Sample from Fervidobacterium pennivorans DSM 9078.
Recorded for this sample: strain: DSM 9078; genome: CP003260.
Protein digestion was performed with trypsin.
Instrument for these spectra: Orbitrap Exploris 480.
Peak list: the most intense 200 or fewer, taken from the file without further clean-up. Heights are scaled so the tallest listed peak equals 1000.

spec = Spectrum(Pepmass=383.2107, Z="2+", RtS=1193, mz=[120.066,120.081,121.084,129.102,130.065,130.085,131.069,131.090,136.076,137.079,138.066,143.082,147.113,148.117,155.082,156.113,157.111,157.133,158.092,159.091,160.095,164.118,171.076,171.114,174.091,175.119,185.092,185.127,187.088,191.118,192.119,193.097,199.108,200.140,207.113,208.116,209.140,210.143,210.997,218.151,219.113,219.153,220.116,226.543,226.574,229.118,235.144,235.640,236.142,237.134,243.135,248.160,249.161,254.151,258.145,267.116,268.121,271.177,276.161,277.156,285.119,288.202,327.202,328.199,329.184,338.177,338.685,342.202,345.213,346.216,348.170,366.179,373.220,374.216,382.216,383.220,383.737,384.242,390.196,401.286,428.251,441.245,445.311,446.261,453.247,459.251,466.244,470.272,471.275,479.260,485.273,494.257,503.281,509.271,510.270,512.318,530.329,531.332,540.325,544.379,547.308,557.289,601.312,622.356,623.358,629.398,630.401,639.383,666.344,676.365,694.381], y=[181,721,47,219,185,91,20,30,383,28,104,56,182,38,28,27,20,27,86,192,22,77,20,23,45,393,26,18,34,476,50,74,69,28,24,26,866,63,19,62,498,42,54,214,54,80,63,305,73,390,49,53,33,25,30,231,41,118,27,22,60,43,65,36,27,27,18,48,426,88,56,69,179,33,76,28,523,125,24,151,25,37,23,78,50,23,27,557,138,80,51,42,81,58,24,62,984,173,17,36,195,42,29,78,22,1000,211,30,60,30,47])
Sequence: AFTTPTK, 0.99
Theoretical neutral mass: 764.4069 Da | Precursor error: -0.0 ppm | Explained intensity: 24% | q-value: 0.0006 | Protein match: PrcB C-terminal domain-containing protein (Ferpe_1565, H9UDN9) | Residues: 239-245 | Taxon: Fervidobacterium pennivorans | Observed mass: 764.407 Da | Cleavage: one end was not made by the enzyme
Assigned peaks: 120.081 [immonium F], 219.113 [b2], 191.118 [a2], 345.213 [y3], 129.102 [y1-H2O], 547.308 [y5], 147.113 [y1], 130.085 [y1-NH3], 346.216 [y3 isotope], 446.261 [y4], 327.202 [y3-H2O], 220.116 [b2 isotope], 248.160 [y2], 192.119 [a2 isotope], 694.381 [y6], 121.084 [immonium F isotope], 148.117 [y1 isotope], 676.365 [y6-H2O], 428.251 [y4-H2O], 338.685 [y6-H2O++]